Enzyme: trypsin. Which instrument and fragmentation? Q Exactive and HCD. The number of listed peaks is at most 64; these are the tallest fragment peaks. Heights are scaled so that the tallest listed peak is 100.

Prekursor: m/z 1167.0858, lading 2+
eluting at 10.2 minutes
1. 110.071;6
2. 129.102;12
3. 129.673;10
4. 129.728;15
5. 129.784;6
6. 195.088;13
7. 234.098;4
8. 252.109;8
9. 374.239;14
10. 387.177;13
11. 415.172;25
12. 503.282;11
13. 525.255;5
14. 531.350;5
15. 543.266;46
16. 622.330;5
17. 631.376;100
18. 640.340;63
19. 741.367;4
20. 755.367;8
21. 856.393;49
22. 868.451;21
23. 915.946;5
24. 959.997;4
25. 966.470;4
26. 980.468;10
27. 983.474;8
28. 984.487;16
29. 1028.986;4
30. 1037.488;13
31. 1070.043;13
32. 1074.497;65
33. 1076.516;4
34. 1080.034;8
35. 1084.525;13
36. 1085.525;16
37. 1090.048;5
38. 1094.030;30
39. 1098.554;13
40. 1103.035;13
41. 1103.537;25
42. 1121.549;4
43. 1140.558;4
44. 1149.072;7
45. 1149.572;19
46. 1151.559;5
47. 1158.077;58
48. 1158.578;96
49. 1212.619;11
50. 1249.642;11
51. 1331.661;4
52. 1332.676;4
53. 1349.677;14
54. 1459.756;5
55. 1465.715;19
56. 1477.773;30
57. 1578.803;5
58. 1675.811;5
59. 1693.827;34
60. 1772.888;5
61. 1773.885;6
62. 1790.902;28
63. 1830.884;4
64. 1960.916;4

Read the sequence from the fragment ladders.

The neutral mass of the precursor (m/z 1167.0858, 2+) is 2332.157 Da.

Series: y; read from: C-terminus; start: water plus a proton (19.018):
y(n) 374.239: +355.221 = a gap, left open
y(n) 503.282: +129.043 = E
y(n) 640.340: +137.058 = H
y(n) 755.367: +115.027 = a mass that would fit D
y(n) 868.451: +113.084 = L/I
y(n) 983.474: +115.023 = D
y(n) 1084.525: +101.051 = T
y(n) 1212.619: +128.094 = K
y(n) 1349.677: +137.058 = H
y(n) 1477.773: +128.096 = K
y(n) 1790.902: +313.129 = a gap, left open
MH+ minus the last y ion: 542.26 = a gap, left open

From the N-terminus, the b series, with one proton (1.007) as its origin:
b2 195.088: +194.081 = maybe G + H; order not shown
b3 252.109: +57.021 = G
b4 415.172: +163.063 = Y
b5 543.266: +128.094 = K
b7 741.367: +198.101 = maybe P + T; order not shown
b8 856.393: +115.026 = D
b9 984.487: +128.094 = K
b10 1121.549: +137.062 = H
b11 1249.642: +128.093 = K
b13 1465.715: +216.073 = maybe D + T, or E + S; order not shown
b14 1578.803: +113.088 = L/I
b15 1693.827: +115.024 = a mass that would fit D
b16 1830.884: +137.057 = H

What the steps support is <gap 194.081>GYK<gap 198.101>DKHKTDL<gap 115.024>HE<gap 355.221>; they leave the rest open. Any L could be I.

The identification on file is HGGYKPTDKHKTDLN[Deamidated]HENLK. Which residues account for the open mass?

194.081 Da is HG, whose residues add up to 194.080.
198.101 Da is PT, whose residues add up to 198.100.
115.024 Da is N[Deamidated], whose residues add up to 115.027.
355.221 Da is NLK, whose residues add up to 355.222.
Its calculated mass is 2332.156 Da, and the precursor gives 2332.157.

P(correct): 99%
Interpreted peaks:
374.239 → y_3
503.282 → y_4
640.340 → y_5
755.367 → y_6
868.451 → y_7
983.474 → y_8
1084.525 → y_9
1212.619 → y_10
1349.677 → y_11
1477.773 → y_12
1790.902 → y_15
959.997 → y_16 2+
1070.043 → y_18 2+
1098.554 → y_19 2+
195.088 → b_2
252.109 → b_3
415.172 → b_4
543.266 → b_5
741.367 → b_7
856.393 → b_8
984.487 → b_9
1121.549 → b_10
1249.642 → b_11
1465.715 → b_13
1578.803 → b_14
1693.827 → b_15
1830.884 → b_16
915.946 → b_16 2+
980.468 → b_17 2+
1037.488 → b_18 2+
1094.030 → b_19 2+
129.102 → y_1-H2O
622.330 → y_5-H2O
1331.661 → y_11-H2O
1459.756 → y_12-H2O
1772.888 → y_15-H2O
1773.885 → y_15-NH3
1090.048 → y_19-NH3 2+
234.098 → b_3-H2O
525.255 → b_5-H2O
966.470 → b_9-H2O
1103.537 → b_10-H2O
1332.676 → b_12-H2O
1675.811 → b_15-H2O
1085.525 → b_19-NH3 2+
387.177 → a_4
1158.077 → precursor-H2O 2+
1158.578 → precursor-NH3 2+
110.071 → H immonium